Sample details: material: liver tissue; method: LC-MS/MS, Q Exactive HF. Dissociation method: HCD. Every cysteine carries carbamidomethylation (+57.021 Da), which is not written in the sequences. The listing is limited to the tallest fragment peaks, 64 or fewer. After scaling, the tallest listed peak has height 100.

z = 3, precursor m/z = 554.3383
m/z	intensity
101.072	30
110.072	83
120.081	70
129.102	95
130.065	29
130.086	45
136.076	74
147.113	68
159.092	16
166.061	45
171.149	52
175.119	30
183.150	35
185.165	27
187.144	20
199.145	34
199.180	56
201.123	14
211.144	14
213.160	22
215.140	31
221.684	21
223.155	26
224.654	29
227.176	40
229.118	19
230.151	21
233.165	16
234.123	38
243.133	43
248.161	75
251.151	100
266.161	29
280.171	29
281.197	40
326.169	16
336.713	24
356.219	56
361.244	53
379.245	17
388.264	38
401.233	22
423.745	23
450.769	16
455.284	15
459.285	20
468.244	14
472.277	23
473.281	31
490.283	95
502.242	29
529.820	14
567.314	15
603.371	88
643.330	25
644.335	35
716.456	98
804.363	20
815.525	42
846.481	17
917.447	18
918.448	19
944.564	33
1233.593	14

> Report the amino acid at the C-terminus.
Lysine, K.

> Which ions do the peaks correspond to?
147.113,y1
248.161,y2
361.244,y3
490.283,y4
603.371,y5
716.456,y6
815.525,y7
944.564,y8
251.151,b2
379.245,b3
846.481,b7
423.745,b7 2+
473.281,b8 2+
529.820,b9 2+
129.102,y1-H2O
130.086,y1-NH3
230.151,y2-H2O
472.277,y4-H2O
223.155,a2
183.150,int PI-CO
185.165,int VI-CO
187.144,int LT-CO
199.180,int II-CO
201.123,int EV-CO
211.144,int PI
213.160,int VI
215.140,int LT
227.176,int II
229.118,int EV
243.133,int IE
266.161,int HK
356.219,int IIE
455.284,int EVII
468.244,int PIQE
567.314,int PIQEV
101.072,immonium Q
110.072,immonium H

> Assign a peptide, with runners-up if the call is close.
LHKPIQEVIIELTK [firm, 99%]

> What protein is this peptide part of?
All-trans-retinol dehydrogenase [NAD(+)] ADH4 (ADH4, P08319), residues 252 to 265.

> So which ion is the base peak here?
The m/z 251.151 peak is b2, meaning the first 2 residues (LH), charge 1+.

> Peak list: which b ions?
b2, b3, b7, b8 and b9.

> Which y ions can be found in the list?
y1, y2, y3, y4, y5, y6, y7 and y8.